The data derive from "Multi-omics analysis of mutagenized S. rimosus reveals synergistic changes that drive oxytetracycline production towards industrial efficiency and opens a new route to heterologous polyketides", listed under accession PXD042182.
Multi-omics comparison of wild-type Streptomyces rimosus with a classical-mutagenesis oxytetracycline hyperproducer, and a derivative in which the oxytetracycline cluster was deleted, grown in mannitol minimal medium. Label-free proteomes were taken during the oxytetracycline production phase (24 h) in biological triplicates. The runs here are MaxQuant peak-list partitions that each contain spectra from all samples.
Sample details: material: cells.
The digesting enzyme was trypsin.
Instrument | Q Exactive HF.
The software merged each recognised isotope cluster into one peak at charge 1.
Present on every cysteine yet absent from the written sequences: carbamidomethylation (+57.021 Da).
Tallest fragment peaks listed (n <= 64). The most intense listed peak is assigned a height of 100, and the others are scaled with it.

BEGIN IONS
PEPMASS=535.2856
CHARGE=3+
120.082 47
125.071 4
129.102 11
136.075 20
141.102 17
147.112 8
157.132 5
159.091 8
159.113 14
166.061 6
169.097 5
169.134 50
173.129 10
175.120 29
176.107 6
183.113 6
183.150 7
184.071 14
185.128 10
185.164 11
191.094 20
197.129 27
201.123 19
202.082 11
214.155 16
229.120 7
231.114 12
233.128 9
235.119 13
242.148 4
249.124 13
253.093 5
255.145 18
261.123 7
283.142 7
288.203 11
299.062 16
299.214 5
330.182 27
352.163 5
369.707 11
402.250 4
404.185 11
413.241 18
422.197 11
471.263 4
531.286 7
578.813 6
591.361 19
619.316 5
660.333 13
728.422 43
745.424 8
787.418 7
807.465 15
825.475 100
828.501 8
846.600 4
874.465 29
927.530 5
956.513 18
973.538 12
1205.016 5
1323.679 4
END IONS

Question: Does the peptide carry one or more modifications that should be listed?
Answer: No reportable modification.

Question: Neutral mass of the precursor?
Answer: 1602.835 Da, obtained as 3 × (m/z − 1.00728).

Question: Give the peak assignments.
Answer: 120.082 Imm-F, 175.120 y1, 184.071 b3-H2O, 202.082 b3, 283.142 b4-H2O, 413.241 y7 2+, 578.813 y10 2+, 591.361 y5, 728.422 y6, 825.475 y7, 956.513 y8

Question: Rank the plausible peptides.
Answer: GGSVFTVMPHGVLFR, 99%

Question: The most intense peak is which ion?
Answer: Identity of m/z 825.475: y7 - the last 7 residues (PHGVLFR), charge 1+.

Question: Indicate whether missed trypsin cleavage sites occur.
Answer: No missed cleavages.

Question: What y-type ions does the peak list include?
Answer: y1, y5, y6, y7, y8 and y10.